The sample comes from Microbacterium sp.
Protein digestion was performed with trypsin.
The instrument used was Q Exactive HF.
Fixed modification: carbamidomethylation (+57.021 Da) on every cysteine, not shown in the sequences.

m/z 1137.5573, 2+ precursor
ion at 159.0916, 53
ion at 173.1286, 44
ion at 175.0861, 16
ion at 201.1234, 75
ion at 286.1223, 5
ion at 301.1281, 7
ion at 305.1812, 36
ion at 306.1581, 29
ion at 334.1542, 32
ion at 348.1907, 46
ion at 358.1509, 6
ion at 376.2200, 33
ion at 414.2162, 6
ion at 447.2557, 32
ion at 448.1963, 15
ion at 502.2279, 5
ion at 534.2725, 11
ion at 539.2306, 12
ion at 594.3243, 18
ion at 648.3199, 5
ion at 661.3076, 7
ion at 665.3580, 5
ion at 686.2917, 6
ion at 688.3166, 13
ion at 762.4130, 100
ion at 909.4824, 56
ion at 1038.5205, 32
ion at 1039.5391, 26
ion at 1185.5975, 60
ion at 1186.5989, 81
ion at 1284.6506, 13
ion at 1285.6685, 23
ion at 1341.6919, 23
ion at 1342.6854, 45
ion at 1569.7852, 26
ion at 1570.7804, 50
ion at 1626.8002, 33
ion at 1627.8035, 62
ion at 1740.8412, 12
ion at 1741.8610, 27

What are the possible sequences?
1. TVFWNGPMGVFEFPAFAAGTK	high, 99%

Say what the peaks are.
m/z 159.0916: imm W
m/z 173.1286: a(2)
m/z 201.1234: b(2)
m/z 286.1223: internal-GPM
m/z 301.1281: internal-WN
m/z 305.1812: y(3)
m/z 306.1581: internal-FW-CO
m/z 334.1542: internal-FW
m/z 348.1907: b(3)
m/z 358.1509: internal-WNG
m/z 376.2200: y(4)
m/z 447.2557: y(5)
m/z 448.1963: internal-FWN
m/z 534.2725: b(4)
m/z 594.3243: y(6)
m/z 648.3199: b(5)
m/z 665.3580: y(7)
m/z 688.3166: b(6)-NH3
m/z 762.4130: y(8)
m/z 909.4824: y(9)
m/z 1038.5205: y(10)
m/z 1185.5975: y(11)
m/z 1186.5989: y(11) 13C
m/z 1284.6506: y(12)
m/z 1341.6919: y(13)
m/z 1569.7852: y(15)
m/z 1626.8002: y(16)
m/z 1627.8035: y(16) 13C
m/z 1740.8412: y(17)

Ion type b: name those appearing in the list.
b2, b3, b4 and b5.

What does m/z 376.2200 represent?
The identity of the m/z 376.2200 peak is y(4): the last 4 residues (AGTK), charge 1+.